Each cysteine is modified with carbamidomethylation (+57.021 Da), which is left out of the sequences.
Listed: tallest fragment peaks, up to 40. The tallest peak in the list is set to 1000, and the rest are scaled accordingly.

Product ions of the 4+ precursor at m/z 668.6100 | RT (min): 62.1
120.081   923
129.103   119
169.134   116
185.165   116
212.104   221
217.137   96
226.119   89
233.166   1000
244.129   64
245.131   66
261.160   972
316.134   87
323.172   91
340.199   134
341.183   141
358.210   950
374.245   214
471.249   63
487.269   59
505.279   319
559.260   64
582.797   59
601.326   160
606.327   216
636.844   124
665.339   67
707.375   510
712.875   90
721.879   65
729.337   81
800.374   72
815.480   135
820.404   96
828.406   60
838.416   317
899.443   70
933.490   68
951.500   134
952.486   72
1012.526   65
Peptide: LFIVDARPAM[Oxidation]AATSFILMTTFPNK 90%
Molecular formula: C123H195N29O33S2
Calculated monoisotopic mass: 2670.3914 Da
Precursor mass error: +7.3 ppm
Backbone bonds with an ion: 11 of 23
From protein: NSFL1 cofactor p47 (NSFL1C, Q9UNZ2)
Protein positions: 323-346
Organism: Homo sapiens
Peaks accounted for: y3 (358.210), y4 (505.279), y5 (606.327), y6 (707.375), y7 (838.416), y8 (951.500), b2 (261.160), b3 (374.245), b7 (815.480), b11^2 (601.326), b12^2 (636.844), y1-H2O (129.103), y2-NH3 (244.129), y3-H2O (340.199), y3-NH3 (341.183), y4-H2O (487.269), y7-H2O (820.404), y8-H2O (933.490), b14-H2O^2 (721.879), a2 (233.166), internal PN (212.104), internal LM-CO (217.137), internal LM (245.131), internal PAM[Oxidation] (316.134), internal PAM[Oxidation]AAT (559.260), imm. F (120.081)

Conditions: The biological source of the sample is Homo sapiens. Enzyme: trypsin. Method used for fragmentation: HCD.